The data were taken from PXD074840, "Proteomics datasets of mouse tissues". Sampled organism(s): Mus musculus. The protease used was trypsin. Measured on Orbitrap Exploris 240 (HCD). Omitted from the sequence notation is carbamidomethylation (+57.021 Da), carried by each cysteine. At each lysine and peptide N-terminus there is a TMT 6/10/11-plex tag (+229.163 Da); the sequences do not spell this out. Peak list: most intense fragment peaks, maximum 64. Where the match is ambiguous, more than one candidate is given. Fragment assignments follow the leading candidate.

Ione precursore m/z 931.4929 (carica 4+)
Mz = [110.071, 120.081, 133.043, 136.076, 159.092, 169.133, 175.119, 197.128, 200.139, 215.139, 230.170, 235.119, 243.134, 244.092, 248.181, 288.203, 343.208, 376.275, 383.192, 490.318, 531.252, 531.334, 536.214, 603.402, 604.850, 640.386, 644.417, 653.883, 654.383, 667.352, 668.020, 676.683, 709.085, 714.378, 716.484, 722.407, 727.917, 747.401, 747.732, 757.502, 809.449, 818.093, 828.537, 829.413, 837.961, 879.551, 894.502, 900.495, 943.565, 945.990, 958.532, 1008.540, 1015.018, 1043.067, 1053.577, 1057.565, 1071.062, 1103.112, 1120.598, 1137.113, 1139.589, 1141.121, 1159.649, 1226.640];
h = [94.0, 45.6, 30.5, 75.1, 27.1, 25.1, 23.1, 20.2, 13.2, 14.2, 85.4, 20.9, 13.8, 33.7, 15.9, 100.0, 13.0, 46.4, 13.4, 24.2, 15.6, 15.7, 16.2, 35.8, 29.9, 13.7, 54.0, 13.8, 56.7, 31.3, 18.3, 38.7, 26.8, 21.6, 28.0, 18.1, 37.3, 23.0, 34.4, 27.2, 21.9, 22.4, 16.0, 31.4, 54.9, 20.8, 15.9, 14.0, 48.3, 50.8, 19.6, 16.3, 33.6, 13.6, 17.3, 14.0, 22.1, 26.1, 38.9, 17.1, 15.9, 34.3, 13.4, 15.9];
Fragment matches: 120.081 (imm. F), 136.076 (imm. Y), 175.119 (y1), 230.170 (intact tag), 343.208 (y3), 531.334 (b3), 644.417 (b4), 757.502 (b5), 828.537 (b6), 943.565 (b7), 1008.540 (y15++), 1137.113 (y18++), 1139.589 (y10)
Candidate sequences:
  TTVLLADMNDFGTVNEIYKTYFQGSLPAR	fairly high, 90%
PTMs: only the fixed ones | Monoisotopic mass: 3721.9431 Da | Precursor error: -0.2 ppm | From protein: 2-iminobutanoate/2-iminopropanoate deaminase (Rida, P52760) | Residues: 79-107 | Organism: Mus musculus | Precursor neutral mass: 3721.942 Da